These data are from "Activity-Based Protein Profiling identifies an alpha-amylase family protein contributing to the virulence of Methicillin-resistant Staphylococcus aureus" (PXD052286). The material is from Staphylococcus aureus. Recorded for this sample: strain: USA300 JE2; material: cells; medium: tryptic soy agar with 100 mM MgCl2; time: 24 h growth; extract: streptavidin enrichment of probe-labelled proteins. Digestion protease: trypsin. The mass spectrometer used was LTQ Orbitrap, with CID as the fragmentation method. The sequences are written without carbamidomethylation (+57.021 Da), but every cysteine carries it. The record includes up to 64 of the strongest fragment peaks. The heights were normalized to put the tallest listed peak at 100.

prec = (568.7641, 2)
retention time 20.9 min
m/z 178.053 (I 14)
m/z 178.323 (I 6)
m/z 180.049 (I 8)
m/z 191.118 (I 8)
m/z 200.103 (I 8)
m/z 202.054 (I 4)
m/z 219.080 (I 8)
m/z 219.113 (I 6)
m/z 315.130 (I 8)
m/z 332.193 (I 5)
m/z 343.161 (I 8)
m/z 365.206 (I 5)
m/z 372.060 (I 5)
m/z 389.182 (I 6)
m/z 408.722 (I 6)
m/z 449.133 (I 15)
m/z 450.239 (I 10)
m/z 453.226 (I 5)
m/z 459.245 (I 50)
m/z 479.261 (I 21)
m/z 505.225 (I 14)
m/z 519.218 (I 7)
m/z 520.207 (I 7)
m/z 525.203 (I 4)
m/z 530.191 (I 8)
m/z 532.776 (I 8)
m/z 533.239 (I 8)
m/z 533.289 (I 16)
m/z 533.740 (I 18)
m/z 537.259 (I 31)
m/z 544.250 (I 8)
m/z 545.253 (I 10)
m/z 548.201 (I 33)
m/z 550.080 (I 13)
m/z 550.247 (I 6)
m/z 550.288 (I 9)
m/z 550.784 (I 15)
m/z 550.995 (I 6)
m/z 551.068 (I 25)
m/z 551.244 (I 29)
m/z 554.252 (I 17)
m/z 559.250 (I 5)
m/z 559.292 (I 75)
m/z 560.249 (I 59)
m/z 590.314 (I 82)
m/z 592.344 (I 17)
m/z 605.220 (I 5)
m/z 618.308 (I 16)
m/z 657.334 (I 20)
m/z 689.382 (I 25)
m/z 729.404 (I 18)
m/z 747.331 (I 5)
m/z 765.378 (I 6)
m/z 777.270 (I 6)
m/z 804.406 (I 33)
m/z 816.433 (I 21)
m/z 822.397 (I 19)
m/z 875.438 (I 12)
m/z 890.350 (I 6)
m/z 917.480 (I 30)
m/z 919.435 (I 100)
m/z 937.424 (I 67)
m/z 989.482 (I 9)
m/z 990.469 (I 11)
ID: AQDGFLDQDK
P(correct): 99%
Mass error: -0.8 ppm; Intensity explained: 18%; Bond coverage: 6 of 9; Neutral mass: 1135.514 Da
Annotated peaks: [(200.103, "b2"), (315.130, "b3"), (505.225, "y4"), (519.218, "b5"), (560.249, "prec-NH3^2"), (618.308, "y5"), (747.331, "b7"), (765.378, "y6"), (822.397, "y7"), (937.424, "y8")]